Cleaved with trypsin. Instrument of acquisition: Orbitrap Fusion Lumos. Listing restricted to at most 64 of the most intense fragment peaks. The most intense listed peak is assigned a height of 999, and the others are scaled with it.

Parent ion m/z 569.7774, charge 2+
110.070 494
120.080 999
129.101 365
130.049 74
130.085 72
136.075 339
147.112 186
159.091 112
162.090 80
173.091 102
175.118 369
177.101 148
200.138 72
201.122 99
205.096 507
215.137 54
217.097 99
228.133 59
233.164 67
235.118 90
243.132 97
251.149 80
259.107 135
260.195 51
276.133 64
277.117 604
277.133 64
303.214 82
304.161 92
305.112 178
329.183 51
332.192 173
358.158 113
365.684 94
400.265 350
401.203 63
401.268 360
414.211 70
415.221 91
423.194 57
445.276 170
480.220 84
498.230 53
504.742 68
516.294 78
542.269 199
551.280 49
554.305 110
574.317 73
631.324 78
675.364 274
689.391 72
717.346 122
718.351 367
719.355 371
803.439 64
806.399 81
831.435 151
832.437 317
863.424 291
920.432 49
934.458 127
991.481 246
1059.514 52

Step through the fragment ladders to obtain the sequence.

Precursor at m/z 569.7774 and 2+, hence neutral mass 1137.540 Da.

Starting from water plus a proton (19.018), the y series reads from the C-terminus:
y1 147.112: +128.094 = K
y3 332.192: +185.080 = a mass that would fit A + N, or G + Q
y4 445.276: +113.084 = L/I
y5 574.317: +129.041 = E
y6 675.364: +101.047 = T
y7 806.399: +131.035 = M
y8 863.424: +57.025 = G
y9 934.458: +71.034 = A
y10 991.481: +57.023 = G
Last y ion to whole peptide (MH+): 147.07 = F

b series from the N-terminal end, starting value H+ (1.007):
b2 205.096: +204.089 = a mass that would fit F + G
b3 276.133: +71.037 = A

From these steps alone: FGAGMTEL(185.080 Da)K. Each L may be isoleucine.

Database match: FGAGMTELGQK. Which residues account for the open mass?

The gap of 185.080 is GQ, calculated 185.080.
The whole peptide comes to 1137.549 Da, against 1137.540 measured.

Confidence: 99%
What each peak is: 120.08 Imm-F, 205.10 b2, 129.10 y1-H2O, 863.42 y8, 675.36 y6, 991.48 y10, 147.11 y1, 332.19 y3, 445.28 y4, 177.10 a2, 934.46 y9, 806.40 y7, 574.32 y5, 130.09 y1-NH3, 276.13 b3, 401.20 internal TELG, 329.18 y6-H2O(2+)